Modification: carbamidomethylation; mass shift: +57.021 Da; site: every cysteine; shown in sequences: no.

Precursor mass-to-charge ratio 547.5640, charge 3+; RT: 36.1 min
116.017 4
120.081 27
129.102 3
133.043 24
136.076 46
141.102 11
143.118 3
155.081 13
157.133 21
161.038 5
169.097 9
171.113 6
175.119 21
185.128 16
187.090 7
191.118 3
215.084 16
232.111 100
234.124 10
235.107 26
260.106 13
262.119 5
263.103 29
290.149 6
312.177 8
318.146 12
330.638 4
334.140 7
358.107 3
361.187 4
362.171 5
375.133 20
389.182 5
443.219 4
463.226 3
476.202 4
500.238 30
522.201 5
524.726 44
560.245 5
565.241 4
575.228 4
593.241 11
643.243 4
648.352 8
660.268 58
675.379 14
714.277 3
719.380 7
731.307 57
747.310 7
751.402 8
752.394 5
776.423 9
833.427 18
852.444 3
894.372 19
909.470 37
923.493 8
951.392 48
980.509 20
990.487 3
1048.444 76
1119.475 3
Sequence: CVDFAPGYACGMHR (confidence 99%)
Mods: only the fixed ones; Formula: C69H101N21O20S3; Monoisotopic mass: 1639.6694 Da; Precursor error: +0.5 ppm; Bonds covered: 12 of 13; Organism: Sordaria macrospora; Neutral mass: 1639.670 Da; Order taken from the database: C1-V2
Fragment ions: y(1) at 175.12 | y(2) at 312.18 | y(3) at 443.22 | y(4) at 500.24 | y(5) at 660.27 | y(5)++ at 330.64 | y(6) at 731.31 | y(7) at 894.37 | y(8) at 951.39 | y(8)++ at 476.20 | y(9) at 1048.44 | y(9)++ at 524.73 | y(10) at 1119.48 | y(10)++ at 560.25 | b(2) at 260.11 | b(3) at 375.13 | b(4) at 522.20 | b(5) at 593.24 | b(7) at 747.31 | y(5)-NH3 at 643.24 | y(6)-NH3 at 714.28 | b(5)-H2O at 575.23 | a(1) at 133.04 | a(2) at 232.11 | a(5) at 565.24 | internal-AP-CO at 141.10 | internal-PG at 155.08 | internal-AP at 169.10 | internal-YA at 235.11 | internal-DF at 263.10 | internal-PGY at 318.15 | internal-DFA at 334.14 | internal-VDF at 362.17 | internal-APGY at 389.18 | imm. F at 120.08 | imm. Y at 136.08
Apparently also in the isolation window: LAGTSELQFK, charge 2, m/z 547.30; its peaks: b(2) at 185.13 | y(6) at 751.40 | y(7) at 852.44 | y(8) at 909.47 | y(9) at 980.51

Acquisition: Taxon: Sordaria macrospora. Sample conditions: strain: R19027 (wild type); genotype: wild type; genome: PRJNA391581; material: mycelium; time: 7 days; medium: BMM liquid medium; method: trypsin digestion, pH 8. The protein sample was treated with trypsin for digestion.